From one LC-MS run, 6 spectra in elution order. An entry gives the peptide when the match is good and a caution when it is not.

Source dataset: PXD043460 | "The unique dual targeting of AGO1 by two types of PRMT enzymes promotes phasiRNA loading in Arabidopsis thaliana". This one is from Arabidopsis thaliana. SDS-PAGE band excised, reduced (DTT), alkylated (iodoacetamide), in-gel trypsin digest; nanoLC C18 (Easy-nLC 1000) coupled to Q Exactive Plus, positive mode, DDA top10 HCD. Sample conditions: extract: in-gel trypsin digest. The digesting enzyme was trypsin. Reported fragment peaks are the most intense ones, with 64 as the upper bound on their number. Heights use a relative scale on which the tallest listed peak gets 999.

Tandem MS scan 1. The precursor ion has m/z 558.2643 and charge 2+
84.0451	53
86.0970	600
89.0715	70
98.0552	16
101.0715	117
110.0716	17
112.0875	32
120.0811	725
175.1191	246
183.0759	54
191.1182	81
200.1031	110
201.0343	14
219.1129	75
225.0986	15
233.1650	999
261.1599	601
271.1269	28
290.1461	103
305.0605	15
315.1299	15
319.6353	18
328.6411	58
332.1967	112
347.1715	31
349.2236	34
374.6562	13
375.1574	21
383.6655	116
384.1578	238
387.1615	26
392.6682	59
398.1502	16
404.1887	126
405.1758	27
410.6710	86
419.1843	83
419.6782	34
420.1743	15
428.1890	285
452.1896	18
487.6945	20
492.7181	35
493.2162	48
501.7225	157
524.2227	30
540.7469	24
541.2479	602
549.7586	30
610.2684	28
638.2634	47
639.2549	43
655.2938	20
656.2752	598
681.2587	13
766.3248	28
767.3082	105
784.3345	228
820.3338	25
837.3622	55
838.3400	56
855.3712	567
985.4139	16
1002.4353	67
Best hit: LFAQN(deam)HNDR
Estimated confidence: 99%
Mods: deamidation on N5; Bond coverage: 8 of 8
What each peak is: imm. Q-NH3 84.0451; imm. L/I 86.0970; imm. Q 101.0715; imm. H 110.0716; imm. R-NH3 112.0875; imm. F 120.0811; y1 175.1191; int FA-CO 191.1182; int AQ 200.1031; int FA 219.1129; a2 233.1650; b2 261.1599; y4^2+ 271.1269; y2 290.1461; int AQN(deam) 315.1299; y5-H2O^2+ 319.6353; y5^2+ 328.6411; b3 332.1967; int FAQ 347.1715; y6-H2O^2+ 383.6655; y6-NH3^2+ 384.1578; y3-NH3 387.1615; y6^2+ 392.6682; y3 404.1887; y7-H2O^2+ 419.1843; y7-NH3^2+ 419.6782; y7^2+ 428.1890; int AQN(deam)H 452.1896; y8-H2O^2+ 492.7181; y8^2+ 501.7225; y4-NH3 524.2227; y4 541.2479; y5-H2O 638.2634; y5-NH3 639.2549; y5 656.2752; y6-H2O 766.3248; y6-NH3 767.3082; y6 784.3345; y7-H2O 837.3622; y7-NH3 838.3400; y7 855.3712; y8-NH3 985.4139; y8 1002.4353

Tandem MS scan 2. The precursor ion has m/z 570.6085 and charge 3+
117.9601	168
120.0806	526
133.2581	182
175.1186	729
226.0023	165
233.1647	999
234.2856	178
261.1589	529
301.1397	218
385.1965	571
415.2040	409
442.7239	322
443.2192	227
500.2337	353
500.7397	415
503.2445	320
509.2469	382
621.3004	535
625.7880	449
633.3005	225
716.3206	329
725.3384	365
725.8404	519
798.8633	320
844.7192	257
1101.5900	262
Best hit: LFAQNHN(deam)DRHSVDR
Estimated confidence: 85%
Mods: deamidation on N7; Bond coverage: 6 of 13
What each peak is: imm. F 120.0806; y1 175.1186; a2 233.1647; b2 261.1589; y7^2+ 442.7239; y8^2+ 500.2337; y8^2+ isotope 500.7397; y10^2+ 625.7880; y12-H2O^2+ 716.3206; y12^2+ 725.3384; y12^2+ isotope 725.8404; y13^2+ 798.8633

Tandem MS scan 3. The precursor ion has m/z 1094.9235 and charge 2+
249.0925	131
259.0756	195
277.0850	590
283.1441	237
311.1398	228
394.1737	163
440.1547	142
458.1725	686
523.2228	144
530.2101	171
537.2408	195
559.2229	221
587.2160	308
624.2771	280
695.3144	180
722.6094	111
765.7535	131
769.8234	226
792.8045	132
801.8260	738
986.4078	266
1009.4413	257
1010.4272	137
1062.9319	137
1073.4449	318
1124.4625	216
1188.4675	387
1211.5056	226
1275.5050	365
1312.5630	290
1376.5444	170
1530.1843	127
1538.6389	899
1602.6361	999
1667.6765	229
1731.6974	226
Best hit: FYM(ox)EPETSDSGSM(diox)ASGSMAR
Estimated confidence: 25%
Could also be: FYM(ox)EPETSDSGSMASGSM(diox)AR - 10%
What each peak is under the best match: int M(ox)E-CO 249.0925; int M(ox)E-H2O 259.0756; int M(ox)E 277.0850; a2 283.1441; b2 311.1398; b3 458.1725; b4-CH4SO 523.2228; int PETSD 530.2101; a4 559.2229; b4 587.2160; y16-H2O^2+ 792.8045; y16^2+ 801.8260; y10 986.4078; prec-CH4SO^2+ 1062.9319; y11 1073.4449; y12 1188.4675; y13 1275.5050; y14 1376.5444; y16 1602.6361; y17 1731.6974

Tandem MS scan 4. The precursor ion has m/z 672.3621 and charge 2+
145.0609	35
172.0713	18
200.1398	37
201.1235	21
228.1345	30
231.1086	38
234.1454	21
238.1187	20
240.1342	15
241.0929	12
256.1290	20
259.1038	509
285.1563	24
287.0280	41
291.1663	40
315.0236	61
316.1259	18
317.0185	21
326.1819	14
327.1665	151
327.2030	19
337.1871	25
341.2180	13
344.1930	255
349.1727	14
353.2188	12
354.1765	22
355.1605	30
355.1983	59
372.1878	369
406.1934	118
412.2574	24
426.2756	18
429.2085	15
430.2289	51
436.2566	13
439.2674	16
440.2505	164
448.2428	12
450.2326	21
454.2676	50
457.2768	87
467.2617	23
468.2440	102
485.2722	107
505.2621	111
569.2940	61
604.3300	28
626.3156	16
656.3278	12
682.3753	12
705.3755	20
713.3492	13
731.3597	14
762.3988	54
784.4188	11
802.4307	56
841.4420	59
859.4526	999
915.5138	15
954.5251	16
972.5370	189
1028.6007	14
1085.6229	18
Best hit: SGNILPGTVVD(cam)SK
Estimated confidence: 70%
What each peak is: b2 145.0609; int GN 172.0713; int NI-CO 200.1398; int TV 201.1235; int NI 228.1345; a3 231.1086; y2 234.1454; int PGT-H2O 238.1187; b3-H2O 241.0929; int PGT 256.1290; b3 259.1038; int GNI 285.1563; int NIL 341.2180; a4 344.1930; b4-H2O 354.1765; b4-NH3 355.1605; int PGTV 355.1983; b4 372.1878; y3 406.1934; y8^2+ 430.2289; int PGTVV 454.2676; a5 457.2768; b5-H2O 467.2617; b5-NH3 468.2440; b5 485.2722; y4 505.2621; y5 604.3300; int PGTVVD(cam) 626.3156; y6 705.3755; y7 762.3988; y8-H2O 841.4420; y8 859.4526; y9-H2O 954.5251; y9 972.5370; y10 1085.6229

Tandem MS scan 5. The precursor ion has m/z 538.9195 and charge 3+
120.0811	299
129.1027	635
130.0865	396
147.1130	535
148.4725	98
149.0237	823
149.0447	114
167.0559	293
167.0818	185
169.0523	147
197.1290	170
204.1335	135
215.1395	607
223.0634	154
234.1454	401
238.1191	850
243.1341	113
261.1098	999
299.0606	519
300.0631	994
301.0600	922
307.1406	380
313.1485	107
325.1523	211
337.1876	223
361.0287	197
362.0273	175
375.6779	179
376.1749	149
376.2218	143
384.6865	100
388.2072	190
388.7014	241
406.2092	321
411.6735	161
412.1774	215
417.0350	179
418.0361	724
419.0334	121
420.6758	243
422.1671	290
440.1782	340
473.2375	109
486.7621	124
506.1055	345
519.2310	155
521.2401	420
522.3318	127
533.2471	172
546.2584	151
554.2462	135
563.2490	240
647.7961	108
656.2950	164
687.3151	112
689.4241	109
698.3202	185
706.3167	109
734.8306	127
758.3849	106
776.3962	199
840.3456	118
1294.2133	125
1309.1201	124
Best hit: ELTFPVDERNTQK plus a calcium ion in place of two protons (+37.947 Da), site not determined
Estimated confidence: 40%
What each peak is: imm. F 120.0811; y1-H2O 129.1027; y1-NH3 130.0865; y1 147.1130; a2 215.1395; b2 243.1341; y3 376.2218; y6^2+ 388.2072; b4-H2O 473.2375; prec-NH3^3+ 533.2471; b9-H2O^2+ 554.2462; b9^2+ 563.2490; b12^2+ 734.8306; y6-NH3 758.3849; b7 840.3456

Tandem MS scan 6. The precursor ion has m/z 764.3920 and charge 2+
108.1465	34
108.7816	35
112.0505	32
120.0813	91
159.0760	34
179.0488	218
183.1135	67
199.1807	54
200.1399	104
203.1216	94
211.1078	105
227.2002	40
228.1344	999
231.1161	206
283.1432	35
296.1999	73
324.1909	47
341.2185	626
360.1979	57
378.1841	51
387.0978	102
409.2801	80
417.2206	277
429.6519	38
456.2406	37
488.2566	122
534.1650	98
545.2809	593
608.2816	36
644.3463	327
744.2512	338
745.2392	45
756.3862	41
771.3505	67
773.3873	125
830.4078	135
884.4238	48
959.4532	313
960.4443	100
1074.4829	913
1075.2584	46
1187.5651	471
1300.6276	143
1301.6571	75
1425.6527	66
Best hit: INLLDE(cam)EVGAGGQR
Estimated confidence: 40%
Could also be: INLLDEE(cam)VGAGGQR - 30%
What each peak is under the best match: a2 200.1399; b2-NH3 211.1078; b2 228.1344; b3-NH3 324.1909; b3 341.2185; y3 360.1979; y4 417.2206; y5 488.2566; y6 545.2809; y7 644.3463; y8 773.3873; y9 959.4532; y10 1074.4829; y11 1187.5651